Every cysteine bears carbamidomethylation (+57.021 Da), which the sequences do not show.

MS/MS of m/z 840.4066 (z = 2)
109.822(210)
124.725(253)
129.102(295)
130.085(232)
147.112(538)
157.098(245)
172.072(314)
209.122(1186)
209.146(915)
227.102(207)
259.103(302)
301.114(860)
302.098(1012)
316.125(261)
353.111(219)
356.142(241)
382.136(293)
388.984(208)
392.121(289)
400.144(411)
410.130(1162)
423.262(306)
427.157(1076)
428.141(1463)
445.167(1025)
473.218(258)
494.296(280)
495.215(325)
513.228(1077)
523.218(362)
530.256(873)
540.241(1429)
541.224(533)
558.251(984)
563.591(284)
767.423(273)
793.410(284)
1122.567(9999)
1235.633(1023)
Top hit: GSNGEIPEETTAAYLK
Estimated confidence: 0.99
Modifications: none
Elemental formula: C72H114N18O28
Theoretical neutral mass: 1678.8050 Da
Mass error: -3.8 ppm
Matched intensity: 68%
Protein match: Glycerophosphodiester phosphodiesterase GDPD5 (GDPD5, Q9C907)
Taxon: Arabidopsis thaliana
Precursor neutral mass: 1678.799 Da
Residues whose order the peaks leave open: G1-N3, P7-E9, T10-A12, Y14-L15
Fragment matches: 129.10 (y1-H2O), 130.09 (y1-NH3), 147.11 (y1), 172.07 (int NG), 227.10 (int PE), 259.10 (b3), 301.11 (int NGE), 316.13 (b4), 356.14 (int PEE), 423.26 (y3), 427.16 (b5-H2O), 428.14 (b5-NH3), 445.17 (b5), 494.30 (y4), 530.26 (a6), 540.24 (b6-H2O), 541.22 (b6-NH3), 558.25 (b6), 767.42 (y7), 1122.57 (y10)

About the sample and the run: This one is from Arabidopsis thaliana. Recorded for this sample: strain: Columbia-0; genotype: wild type. Digestion: trypsin. Which instrument and fragmentation? Q Exactive HF and HCD.